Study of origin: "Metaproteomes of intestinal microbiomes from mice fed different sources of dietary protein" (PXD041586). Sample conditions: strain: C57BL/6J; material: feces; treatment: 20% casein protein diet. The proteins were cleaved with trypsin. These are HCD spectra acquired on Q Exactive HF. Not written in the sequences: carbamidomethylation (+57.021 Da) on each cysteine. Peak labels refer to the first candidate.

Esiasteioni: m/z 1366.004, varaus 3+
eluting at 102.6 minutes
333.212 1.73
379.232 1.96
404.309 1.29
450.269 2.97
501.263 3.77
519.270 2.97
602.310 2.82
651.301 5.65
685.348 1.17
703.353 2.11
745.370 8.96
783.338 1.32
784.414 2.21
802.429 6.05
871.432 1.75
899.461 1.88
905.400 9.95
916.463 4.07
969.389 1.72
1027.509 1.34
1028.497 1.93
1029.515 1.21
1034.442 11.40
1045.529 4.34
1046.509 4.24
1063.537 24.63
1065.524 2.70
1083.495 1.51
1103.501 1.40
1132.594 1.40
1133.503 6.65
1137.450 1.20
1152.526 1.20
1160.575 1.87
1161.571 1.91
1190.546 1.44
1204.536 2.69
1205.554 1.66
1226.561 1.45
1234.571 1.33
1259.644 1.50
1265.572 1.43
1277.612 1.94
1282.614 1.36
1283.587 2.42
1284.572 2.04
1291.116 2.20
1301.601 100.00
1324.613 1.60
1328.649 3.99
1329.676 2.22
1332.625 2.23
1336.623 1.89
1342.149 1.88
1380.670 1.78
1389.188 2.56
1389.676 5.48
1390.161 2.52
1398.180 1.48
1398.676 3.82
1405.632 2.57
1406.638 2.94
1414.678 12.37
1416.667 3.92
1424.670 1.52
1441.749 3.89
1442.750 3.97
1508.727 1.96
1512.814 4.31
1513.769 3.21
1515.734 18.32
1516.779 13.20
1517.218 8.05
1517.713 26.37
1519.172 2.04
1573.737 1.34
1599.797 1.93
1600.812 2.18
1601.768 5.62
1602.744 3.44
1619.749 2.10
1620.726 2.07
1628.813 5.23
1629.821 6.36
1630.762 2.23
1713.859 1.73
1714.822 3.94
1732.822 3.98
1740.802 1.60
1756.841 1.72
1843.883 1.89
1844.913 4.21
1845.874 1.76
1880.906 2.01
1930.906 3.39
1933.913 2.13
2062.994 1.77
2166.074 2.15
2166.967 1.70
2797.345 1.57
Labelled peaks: 333.212: y3, 519.270: y5, 745.370: y7, 905.400: y8, 1034.442: y9, 1133.503: y10, 1204.536: y11, 1301.601: y12, 651.301: y12^2+, 1414.678: y13, 1515.734: y14, 1628.813: y15, 1756.841: y16, 1843.883: y17, 1930.906: y18, 1517.218: y30^2+, 501.263: b5, 602.310: b6, 703.353: b7, 802.429: b8, 916.463: b9, 1063.537: b10, 1160.575: b11, 1328.649: b13, 1441.749: b14, 1512.814: b15, 1599.797: b16, 1713.859: b18, 1933.913: b20, 2166.074: b22, 1234.571: b25^2+, 1291.116: b26^2+, 1398.180: b28^2+, 1283.587: y12-H2O, 1284.572: y12-NH3, 1508.727: y30-NH3^2+, 1845.874: y36-H2O^2+, 685.348: b7-H2O, 784.414: b8-H2O, 899.461: b9-NH3, 1045.529: b10-H2O, 1046.509: b10-NH3, 1161.571: b24-H2O^2+, 1282.614: b26-NH3^2+, 1332.625: b27-H2O^2+, 1389.188: b28-H2O^2+, 1389.676: b28-NH3^2+, 1132.594: a11, 379.232: PPAL internal, 450.269: PPALA internal, 1398.676: b28^2+ M+1, 1442.750: b14 M+1, 1517.713: y30^2+ M+1, 1600.812: b16 M+1, 1629.821: y15 M+1
Best hit: SGKDITTVNFPPALASGGGYTMSSQLTLPAVECPEGESVK, probability 0.99
Formula: C177H283N45O62S2
Theoretical neutral mass: 4094.9817 Da
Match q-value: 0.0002
Order not shown by the fragments: S1-I5, P12-A13, G19-Y20, T21-M22, P34-E35, G36-E37, S38-K40